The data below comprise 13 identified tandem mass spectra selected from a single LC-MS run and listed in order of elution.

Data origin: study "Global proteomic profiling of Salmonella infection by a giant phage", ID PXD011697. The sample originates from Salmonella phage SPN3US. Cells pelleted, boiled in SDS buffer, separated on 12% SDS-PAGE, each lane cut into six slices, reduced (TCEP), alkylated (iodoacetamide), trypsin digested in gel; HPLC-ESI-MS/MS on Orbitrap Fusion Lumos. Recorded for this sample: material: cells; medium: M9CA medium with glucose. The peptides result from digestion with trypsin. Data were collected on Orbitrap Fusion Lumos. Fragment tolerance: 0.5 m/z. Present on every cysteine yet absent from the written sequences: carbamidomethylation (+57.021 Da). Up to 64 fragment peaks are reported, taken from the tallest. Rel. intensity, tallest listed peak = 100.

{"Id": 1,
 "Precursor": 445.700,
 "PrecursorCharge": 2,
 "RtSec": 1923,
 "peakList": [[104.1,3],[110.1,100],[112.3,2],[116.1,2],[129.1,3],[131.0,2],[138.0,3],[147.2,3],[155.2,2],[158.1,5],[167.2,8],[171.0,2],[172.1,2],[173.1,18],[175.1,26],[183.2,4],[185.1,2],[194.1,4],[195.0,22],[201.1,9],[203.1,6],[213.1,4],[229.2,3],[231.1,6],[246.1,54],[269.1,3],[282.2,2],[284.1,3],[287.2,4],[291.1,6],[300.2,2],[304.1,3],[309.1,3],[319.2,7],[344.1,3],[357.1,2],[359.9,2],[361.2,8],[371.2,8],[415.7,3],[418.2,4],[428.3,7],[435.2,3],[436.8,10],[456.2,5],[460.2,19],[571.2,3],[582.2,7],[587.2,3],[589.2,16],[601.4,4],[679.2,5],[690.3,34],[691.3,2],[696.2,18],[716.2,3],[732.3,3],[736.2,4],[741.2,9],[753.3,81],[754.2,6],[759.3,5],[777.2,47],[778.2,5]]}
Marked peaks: y6 (753.3), y1 (175.1), b2 (195.0), y5 (696.2), precursor-H2O²⁺ (436.8), y4 (582.2), b3-H2O (291.1), y6+i (754.2), y1-NH3 (158.1), b4 (456.2), y3 (435.2), imm. M (104.1), b5 (587.2), b6 (716.2), b3 (309.1), y2 (304.1)
Suggested sequence: HGNFMER
Posterior probability: 99%
Modified residues: none | Calculated mass: 889.3865 Da | Intensity explained: 31% | Bond coverage: 6 of 6 | Source protein: DUF4376 domain-containing protein (SPN3US_0161, G5DEQ4) | Protein's organism: Salmonella phage | Order not fixed by the main ion series: none

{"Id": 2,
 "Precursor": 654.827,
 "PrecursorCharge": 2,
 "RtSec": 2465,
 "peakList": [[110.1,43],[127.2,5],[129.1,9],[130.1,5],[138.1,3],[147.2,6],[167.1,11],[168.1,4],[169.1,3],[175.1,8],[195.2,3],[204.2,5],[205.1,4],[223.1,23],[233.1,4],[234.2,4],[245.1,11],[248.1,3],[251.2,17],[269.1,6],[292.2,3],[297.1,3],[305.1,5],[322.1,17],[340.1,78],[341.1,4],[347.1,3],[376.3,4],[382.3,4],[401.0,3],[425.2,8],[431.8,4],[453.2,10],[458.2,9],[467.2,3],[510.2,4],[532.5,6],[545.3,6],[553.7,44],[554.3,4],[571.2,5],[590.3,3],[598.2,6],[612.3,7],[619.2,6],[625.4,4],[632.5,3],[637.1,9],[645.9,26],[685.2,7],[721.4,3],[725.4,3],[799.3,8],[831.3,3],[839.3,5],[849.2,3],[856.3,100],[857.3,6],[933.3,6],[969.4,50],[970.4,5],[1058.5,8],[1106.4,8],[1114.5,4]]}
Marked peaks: y8 (856.3), b3 (340.1), y9 (969.4), y10²⁺ (553.7), imm. H (110.1), precursor-H2O²⁺ (645.9), b3-H2O (322.1), y2 (245.1), b4 (453.2), y4 (458.2), a4 (425.2), y7 (799.3), a2 (175.1), y10 (1106.4), y6 (685.2), y8+i (857.3), y11²⁺ (619.2), y8-NH3 (839.3), y5 (571.2), y9+i (970.4), b5 (510.2), y3 (401.0)
Suggested sequence: AMHIGNNLGRPE
Posterior probability: 99%
Modified residues: none | Calculated mass: 1307.6405 Da | Intensity explained: 67% | Bond coverage: 10 of 11 | Source protein: Putative virion structural protein 22 (SPN3US_0218, G5DEW1) | Protein's organism: Salmonella phage | Order not fixed by the main ion series: P11-E12

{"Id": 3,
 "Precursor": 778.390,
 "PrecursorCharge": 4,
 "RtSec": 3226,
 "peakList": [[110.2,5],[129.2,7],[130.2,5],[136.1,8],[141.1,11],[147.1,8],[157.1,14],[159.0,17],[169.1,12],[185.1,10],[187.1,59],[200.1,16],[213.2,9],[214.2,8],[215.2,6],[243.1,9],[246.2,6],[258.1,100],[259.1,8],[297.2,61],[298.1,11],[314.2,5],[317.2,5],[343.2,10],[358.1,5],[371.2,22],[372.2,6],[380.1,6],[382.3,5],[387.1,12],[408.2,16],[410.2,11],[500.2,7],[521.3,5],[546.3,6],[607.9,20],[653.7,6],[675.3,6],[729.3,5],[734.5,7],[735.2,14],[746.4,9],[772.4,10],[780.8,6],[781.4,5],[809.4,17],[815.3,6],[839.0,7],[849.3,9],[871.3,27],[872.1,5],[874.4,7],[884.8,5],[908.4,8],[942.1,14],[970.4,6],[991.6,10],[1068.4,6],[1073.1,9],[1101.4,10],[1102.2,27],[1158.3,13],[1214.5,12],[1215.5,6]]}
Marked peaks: b3 (258.1), b2 (187.1), y26³⁺ (871.3), b4 (371.2), y12²⁺ (607.9), a2 or y3²⁺ (159.0), y19²⁺ (942.1), y23²⁺ (1158.3), y12 (1214.5), b2-H2O (169.1), a4 (343.2), y20²⁺ (991.6), y7 (746.4), y21²⁺ (1073.1), y17²⁺ (849.3), y1 (147.1), imm. Y (136.1), y1-H2O (129.2), y8 (874.4), b5 (500.2), y25³⁺ (839.0), y5 (546.3), y16²⁺ (780.8), y24³⁺ (815.3), y12+i (1215.5), b4+i (372.2), y2 (246.2), y6 (675.3), y3 (317.2), imm. H (110.2), y18²⁺ (884.8)
Suggested sequence: DAAIEPAQIGYVNAHGTSTPAGDKAETQAVK
Posterior probability: 99%
Modified residues: none | Calculated mass: 3109.5316 Da | Intensity explained: 55% | Bond coverage: 21 of 30 | Order not fixed by the main ion series: D1-A2, I9-G10, G16-T19, P20-D23, T27-Q28

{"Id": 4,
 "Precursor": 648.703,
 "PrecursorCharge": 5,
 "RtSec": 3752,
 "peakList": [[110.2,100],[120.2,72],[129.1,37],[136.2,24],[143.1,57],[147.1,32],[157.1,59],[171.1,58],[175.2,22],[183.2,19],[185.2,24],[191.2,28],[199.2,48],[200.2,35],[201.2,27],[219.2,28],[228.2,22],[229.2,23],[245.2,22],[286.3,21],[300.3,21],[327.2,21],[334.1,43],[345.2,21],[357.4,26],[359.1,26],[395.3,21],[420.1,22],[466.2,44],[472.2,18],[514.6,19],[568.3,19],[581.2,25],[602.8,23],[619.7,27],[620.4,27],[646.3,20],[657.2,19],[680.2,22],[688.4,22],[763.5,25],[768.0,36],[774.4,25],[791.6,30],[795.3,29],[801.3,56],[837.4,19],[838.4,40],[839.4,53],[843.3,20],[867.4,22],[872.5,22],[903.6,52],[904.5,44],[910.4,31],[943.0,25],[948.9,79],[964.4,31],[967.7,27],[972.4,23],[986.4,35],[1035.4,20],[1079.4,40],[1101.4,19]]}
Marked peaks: imm. H (110.2), y1-H2O (157.1), b2 (171.1), a2 (143.1), y14²⁺ (903.6), y3 (466.2), y18³⁺ (768.0), y24³⁺ (986.4), y22³⁺ (910.4), y19³⁺ (791.6), b15²⁺ (795.3), y15²⁺ (967.7), y4 (581.2), imm. Y (136.2), y7 (972.4), y14³⁺ (602.8), y21³⁺ (867.4), y5 (680.2), y1 (175.2), y10²⁺ (688.4), y6 (843.3), y8 (1101.4), b16³⁺ (568.3)
Suggested sequence: VAILDENIAHDDKPGLYHHEEYVDMCR
Posterior probability: 99%
Modified residues: only the fixed ones | Calculated mass: 3238.4812 Da | Intensity explained: 39% | Bond coverage: 18 of 26 | Order not fixed by the main ion series: V1-A2, L4-D5, N7-I8, H10-D12, P14-G15, M25-C26

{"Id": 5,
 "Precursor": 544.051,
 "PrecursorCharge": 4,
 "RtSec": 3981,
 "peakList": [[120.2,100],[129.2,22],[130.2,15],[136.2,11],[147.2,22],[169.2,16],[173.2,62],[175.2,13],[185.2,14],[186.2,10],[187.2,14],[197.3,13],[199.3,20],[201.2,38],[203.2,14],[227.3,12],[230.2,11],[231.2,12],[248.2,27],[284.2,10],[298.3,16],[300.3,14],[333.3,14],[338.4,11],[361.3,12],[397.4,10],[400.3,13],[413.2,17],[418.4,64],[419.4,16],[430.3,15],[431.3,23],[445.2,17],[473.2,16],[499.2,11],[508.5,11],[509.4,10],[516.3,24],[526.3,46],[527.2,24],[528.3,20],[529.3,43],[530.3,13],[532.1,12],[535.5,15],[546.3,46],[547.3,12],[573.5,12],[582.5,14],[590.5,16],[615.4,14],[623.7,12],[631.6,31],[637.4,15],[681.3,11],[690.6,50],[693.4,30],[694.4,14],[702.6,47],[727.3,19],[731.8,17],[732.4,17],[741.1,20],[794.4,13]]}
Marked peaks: imm. F (120.2), y4 (418.4), a2 (173.2), b13²⁺ (690.6), y5 (546.3), b2 (201.2), y6 (693.4), y2 (248.2), y1 (147.2), y1-H2O (129.2), b14²⁺ (741.1), y4+i (419.4), b6 (637.4), y6+i (694.4), b11²⁺ (582.5), b3 (300.3), y7 (794.4), y4-H2O (400.3), y2-NH3 (231.2), y5+i (547.3), y3 (361.3), b10²⁺ (532.1), y2-H2O (230.2)
Suggested sequence: SLVSHLKPVTTTDTFQGLTK
Posterior probability: 99%
Modified residues: none | Calculated mass: 2172.1790 Da | Intensity explained: 47% | Bond coverage: 12 of 19 | Source protein: Putative DNA-directed RNA polymerase beta subunit 4 (SPN3US_0240, G5DEY3) | Protein's organism: Salmonella phage | Order not fixed by the main ion series: S1-L2, S4-L6, K7-T10, T12-D13

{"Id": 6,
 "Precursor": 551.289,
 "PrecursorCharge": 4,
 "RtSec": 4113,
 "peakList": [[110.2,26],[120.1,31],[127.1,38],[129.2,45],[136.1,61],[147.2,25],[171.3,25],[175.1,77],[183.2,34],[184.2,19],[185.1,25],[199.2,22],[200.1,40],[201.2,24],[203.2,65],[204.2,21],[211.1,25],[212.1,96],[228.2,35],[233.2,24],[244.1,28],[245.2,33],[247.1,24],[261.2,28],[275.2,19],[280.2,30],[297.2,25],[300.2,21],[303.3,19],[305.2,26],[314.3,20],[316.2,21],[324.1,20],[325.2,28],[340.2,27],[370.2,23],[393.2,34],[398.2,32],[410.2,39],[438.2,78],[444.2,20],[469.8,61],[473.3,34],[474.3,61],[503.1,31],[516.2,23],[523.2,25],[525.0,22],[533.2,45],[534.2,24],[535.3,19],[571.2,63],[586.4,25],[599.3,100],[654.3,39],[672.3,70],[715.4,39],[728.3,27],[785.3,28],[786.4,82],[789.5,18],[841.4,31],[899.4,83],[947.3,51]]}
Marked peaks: b8 (899.4), b6 (672.3), b5 (571.2), y8 (947.3), a1 (129.2), y13³⁺ (473.3), b7²⁺ (393.2), y3 (398.2), y2 (261.2), b7 (785.3), imm. H (110.2), y9²⁺ (525.0)
Suggested sequence: RTPTDTLNLAATPMLAHHIE
Posterior probability: 99%
Modified residues: none | Calculated mass: 2201.1263 Da | Intensity explained: 22% | Bond coverage: 8 of 19 | Source protein: Putative virion structural protein 26 (SPN3US_0259, G5DF02) | Protein's organism: Salmonella phage | Order not fixed by the main ion series: R1-D5, L9-A11, P13-H17, I19-E20

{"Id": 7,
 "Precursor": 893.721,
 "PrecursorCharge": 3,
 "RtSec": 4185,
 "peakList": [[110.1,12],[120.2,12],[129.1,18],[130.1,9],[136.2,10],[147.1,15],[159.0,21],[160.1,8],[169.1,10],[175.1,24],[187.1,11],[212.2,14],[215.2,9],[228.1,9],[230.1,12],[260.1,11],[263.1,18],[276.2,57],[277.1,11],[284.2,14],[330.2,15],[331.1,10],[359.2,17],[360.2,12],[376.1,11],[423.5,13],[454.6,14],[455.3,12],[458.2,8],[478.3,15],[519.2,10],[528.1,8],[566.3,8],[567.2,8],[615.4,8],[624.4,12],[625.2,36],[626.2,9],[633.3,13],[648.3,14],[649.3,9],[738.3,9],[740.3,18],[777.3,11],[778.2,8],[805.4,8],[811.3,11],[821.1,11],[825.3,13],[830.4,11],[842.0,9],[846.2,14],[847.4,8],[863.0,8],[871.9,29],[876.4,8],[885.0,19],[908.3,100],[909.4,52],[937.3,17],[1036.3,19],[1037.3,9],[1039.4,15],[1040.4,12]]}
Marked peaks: y8 (908.3), y2 (276.2), y8+i (909.4), y5 (625.2), y15²⁺ (871.9), y1 (175.1), b9 (1036.3), y6 (740.3), b8 (937.3), y9 (1039.4), y4 (478.3), b2 (212.2), b6 (648.3), b11²⁺ (633.3), y9+i (1040.4), imm. H (110.1), imm. F (120.2), b7 (777.3), b14²⁺ (821.1), y7 (811.3), b9+i (1037.3), y5+i (626.2)
Suggested sequence: NPHGEIECVQTLDM[Oxidation]MPADFSDTR
Posterior probability: 85%
Other possibilities: NPHGEIECVQTLDMM[Oxidation]PADFSDTR (prob. 15%)
Modified residues: oxidation on M14 | Calculated mass: 2678.1411 Da | Intensity explained: 52% | Bond coverage: 14 of 22 | Order not fixed by the main ion series: N1-P2, H3-I6, Q10-T11, L12-M14, S20-D21

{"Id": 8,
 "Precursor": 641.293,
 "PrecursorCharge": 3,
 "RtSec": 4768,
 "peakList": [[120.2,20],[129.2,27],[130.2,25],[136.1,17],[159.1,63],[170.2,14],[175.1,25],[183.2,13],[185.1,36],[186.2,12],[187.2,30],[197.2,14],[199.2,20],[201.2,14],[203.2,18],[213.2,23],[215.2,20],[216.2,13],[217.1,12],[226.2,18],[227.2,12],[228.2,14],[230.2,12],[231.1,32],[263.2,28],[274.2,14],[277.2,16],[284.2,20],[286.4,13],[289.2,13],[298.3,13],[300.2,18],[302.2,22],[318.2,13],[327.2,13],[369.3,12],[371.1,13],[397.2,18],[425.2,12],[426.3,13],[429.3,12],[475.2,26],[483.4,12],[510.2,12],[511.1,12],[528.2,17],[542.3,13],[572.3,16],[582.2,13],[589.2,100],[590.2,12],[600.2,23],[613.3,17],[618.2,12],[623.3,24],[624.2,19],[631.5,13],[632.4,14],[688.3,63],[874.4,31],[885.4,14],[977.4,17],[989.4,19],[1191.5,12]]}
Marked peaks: y4 (589.2), y5 (688.3), imm. W (159.1), b2 (231.1), y6 (874.4), y3 (475.2), y1 (175.1), b6-H2O (600.2), b3 (302.2), y7 (989.4), y4-NH3 (572.3), a3 (274.2), y2 (289.2), b4-H2O (371.1), y9 (1191.5), b6 (618.2)
Suggested sequence: DDASQTLTTDWVNWNR
Posterior probability: 99%
Modified residues: none | Calculated mass: 1920.8602 Da | Intensity explained: 38% | Bond coverage: 11 of 15 | Order not fixed by the main ion series: S4-T6

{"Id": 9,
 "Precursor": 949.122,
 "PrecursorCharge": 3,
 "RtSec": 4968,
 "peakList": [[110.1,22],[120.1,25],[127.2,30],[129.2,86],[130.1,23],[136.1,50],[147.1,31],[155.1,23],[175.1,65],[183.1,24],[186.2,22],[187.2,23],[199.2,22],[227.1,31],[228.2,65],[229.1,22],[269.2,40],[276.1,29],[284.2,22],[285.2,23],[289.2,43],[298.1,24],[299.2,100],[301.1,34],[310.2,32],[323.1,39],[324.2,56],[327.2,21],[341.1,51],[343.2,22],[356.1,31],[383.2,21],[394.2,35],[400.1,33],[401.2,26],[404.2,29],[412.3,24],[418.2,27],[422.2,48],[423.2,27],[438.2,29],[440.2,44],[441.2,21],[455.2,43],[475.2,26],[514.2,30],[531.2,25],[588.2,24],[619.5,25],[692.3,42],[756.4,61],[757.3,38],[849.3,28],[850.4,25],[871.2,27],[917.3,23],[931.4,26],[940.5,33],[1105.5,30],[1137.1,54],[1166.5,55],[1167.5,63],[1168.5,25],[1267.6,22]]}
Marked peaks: y1 (175.1), y6 (756.4), y10 (1166.5), b3 (269.2), y6+i (757.3), b4 (400.1), y8 (940.5), a2 (127.2), b5-NH3 (514.2), b5 (531.2), b2 (155.1), imm. H (110.1), y11 (1267.6), b4-NH3 (383.2)
Suggested sequence: GPNMMIDEDTHSHLTPEAIPELLER
Posterior probability: 90%
Modified residues: none | Calculated mass: 2844.3422 Da | Intensity explained: 22% | Bond coverage: 9 of 24 | Order not fixed by the main ion series: G1-P2, I6-L14, P16-E17, A18-I19, P20-E24

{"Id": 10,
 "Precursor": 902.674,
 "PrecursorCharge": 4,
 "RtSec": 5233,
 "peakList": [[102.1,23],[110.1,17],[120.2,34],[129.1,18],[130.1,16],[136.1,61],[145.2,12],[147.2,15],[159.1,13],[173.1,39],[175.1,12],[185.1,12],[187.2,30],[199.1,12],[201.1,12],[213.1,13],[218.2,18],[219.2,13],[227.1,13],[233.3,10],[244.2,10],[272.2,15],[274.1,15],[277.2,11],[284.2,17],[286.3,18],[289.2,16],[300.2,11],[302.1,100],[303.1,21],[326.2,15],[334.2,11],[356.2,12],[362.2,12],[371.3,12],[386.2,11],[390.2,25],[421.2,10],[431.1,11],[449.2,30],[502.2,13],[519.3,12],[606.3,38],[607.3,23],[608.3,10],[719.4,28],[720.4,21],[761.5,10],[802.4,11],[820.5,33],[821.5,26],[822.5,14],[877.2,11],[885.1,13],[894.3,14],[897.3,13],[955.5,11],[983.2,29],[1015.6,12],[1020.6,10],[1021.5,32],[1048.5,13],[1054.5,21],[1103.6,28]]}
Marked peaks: b3 (302.1), imm. Y (136.1), b2 (173.1), y6 (606.3), imm. F (120.2), y8 (820.5), b4 (449.2), y7 (719.4), y4 (390.2), y2 (218.2), y1-H2O (129.1), imm. H (110.1), y3 (289.2), y1 (147.2), a3 (274.1), y5-NH3 (502.2), y2-NH3 (201.1), y5 (519.3), y3²⁺ or a2 (145.2), b4-H2O (431.1), y16²⁺ (877.2), a4 (421.2)
Suggested sequence: DGEFVDGVNLHTVTM[Oxidation]SHPDIIEDSYTISETAAK
Posterior probability: 90%
Modified residues: oxidation on M15 | Calculated mass: 3606.6672 Da | Intensity explained: 46% | Bond coverage: 12 of 32 | Source protein: DNA-directed RNA polymerase (SPN3US_0034, G5DEC7) | Protein's organism: Salmonella phage | Order not fixed by the main ion series: D1-G2, V5-H17, P18-Y25

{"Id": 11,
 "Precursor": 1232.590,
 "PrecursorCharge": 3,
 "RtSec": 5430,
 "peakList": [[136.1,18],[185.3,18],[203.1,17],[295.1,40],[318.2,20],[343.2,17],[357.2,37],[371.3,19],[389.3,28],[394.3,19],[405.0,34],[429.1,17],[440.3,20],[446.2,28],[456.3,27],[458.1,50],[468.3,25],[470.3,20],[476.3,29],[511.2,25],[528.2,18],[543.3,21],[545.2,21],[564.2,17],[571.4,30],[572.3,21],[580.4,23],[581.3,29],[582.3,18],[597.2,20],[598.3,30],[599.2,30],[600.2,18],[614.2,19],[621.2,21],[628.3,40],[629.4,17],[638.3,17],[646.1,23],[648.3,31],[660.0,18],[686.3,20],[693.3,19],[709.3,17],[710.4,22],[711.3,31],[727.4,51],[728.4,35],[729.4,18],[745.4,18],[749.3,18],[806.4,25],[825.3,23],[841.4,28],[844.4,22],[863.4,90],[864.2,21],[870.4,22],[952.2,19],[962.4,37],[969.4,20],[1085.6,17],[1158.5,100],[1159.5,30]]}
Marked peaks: y12 (1158.5), y9 (863.4), b3 (458.1), b2 (295.1), y10 (962.4), y6 (648.3), y12+i (1159.5), y8 (806.4), b7 (870.4), y9+i (864.2), b8 (969.4), b5 (686.3), imm. Y (136.1), y7 (749.3), y4²⁺ (203.1)
Suggested sequence: M[Oxidation]M[Oxidation]YIDALVDKETGTLVSPYGASYPVVGGTGWNSGK
Posterior probability: 90%
Modified residues: oxidation on M1 and oxidation on M2 | Calculated mass: 3694.7535 Da | Intensity explained: 32% | Bond coverage: 12 of 34 | Order not fixed by the main ion series: I4-D5, A6-L7, D9-Y23, P24-V25, G30-W31, N32-K35

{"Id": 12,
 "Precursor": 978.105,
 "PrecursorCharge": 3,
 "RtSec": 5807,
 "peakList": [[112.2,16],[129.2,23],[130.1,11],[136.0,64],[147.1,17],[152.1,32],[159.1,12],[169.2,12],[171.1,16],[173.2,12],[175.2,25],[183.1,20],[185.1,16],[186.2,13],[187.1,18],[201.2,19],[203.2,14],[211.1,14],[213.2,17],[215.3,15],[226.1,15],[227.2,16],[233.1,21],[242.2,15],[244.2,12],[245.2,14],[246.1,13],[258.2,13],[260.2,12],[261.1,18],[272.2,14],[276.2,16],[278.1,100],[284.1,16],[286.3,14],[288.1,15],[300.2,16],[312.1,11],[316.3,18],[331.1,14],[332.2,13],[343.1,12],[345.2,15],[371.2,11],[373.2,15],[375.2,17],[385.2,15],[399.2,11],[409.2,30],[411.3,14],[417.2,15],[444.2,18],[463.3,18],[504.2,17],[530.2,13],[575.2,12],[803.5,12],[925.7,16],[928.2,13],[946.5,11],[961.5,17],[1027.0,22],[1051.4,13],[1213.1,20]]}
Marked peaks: b2 (278.1), imm. Y (136.0), b3 (409.2), y1-H2O (129.2), y17²⁺ (1027.0), y21²⁺ (1213.1), b2-NH3 (261.1), y16²⁺ (961.5), y3 (375.2), y1 (147.1), y4 (504.2), y2 (276.2), y8 (1051.4), y2-H2O (258.2)
Suggested sequence: YNMVGSDIMAGEEYYSAYIRDEVEK
Posterior probability: 90%
Modified residues: none | Calculated mass: 2931.2943 Da | Intensity explained: 34% | Bond coverage: 10 of 24 | Source protein: UvsX protein (SPN3US_0216, G5DEV9) | Protein's organism: Salmonella phage | Order not fixed by the main ion series: Y1-N2, G5-I8, A10-A17, Y18-D21

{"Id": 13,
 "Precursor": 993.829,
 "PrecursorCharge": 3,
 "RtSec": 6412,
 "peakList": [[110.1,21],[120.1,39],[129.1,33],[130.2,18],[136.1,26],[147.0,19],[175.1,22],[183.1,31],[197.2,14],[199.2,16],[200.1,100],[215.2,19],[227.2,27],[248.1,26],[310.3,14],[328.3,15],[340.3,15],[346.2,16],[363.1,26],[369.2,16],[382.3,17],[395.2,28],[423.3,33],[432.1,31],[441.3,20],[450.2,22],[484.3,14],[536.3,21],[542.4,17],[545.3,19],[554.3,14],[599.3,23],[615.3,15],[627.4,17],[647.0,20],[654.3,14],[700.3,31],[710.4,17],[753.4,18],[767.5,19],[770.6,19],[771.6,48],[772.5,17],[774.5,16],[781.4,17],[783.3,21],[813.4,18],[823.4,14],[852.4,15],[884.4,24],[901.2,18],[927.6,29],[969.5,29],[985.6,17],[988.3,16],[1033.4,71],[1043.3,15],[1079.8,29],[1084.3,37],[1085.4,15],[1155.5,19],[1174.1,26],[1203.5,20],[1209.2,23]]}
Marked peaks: b2 (200.1), imm. F (120.1), b22²⁺ (1084.3), y1-H2O (129.1), b4-H2O (432.1), y6 (700.3), b2-NH3 (183.1), y21²⁺ (1079.8), y3 (395.2), imm. Y (136.1), y2 (248.1), y23²⁺ (1174.1), b3 (363.1), y8 (884.4), y5 (599.3), y24²⁺ (1209.2), b4 (450.2), imm. H (110.1), y15²⁺ (783.3), y12²⁺ (647.0), y1 (147.0), b5-H2O (545.3), y11 (1155.5), y7 (813.4), y4 (542.4), b3-NH3 or b7²⁺ (346.2), y15-H2O²⁺ (774.5)
Suggested sequence: AQYSIAGMTHGVVVGTDHAAEAITGFFTK
Posterior probability: 99%
Modified residues: none | Calculated mass: 2978.4596 Da | Intensity explained: 50% | Bond coverage: 17 of 28 | Order not fixed by the main ion series: A1-Q2, G7-M8, T9-V14, G15-D17, A19-E21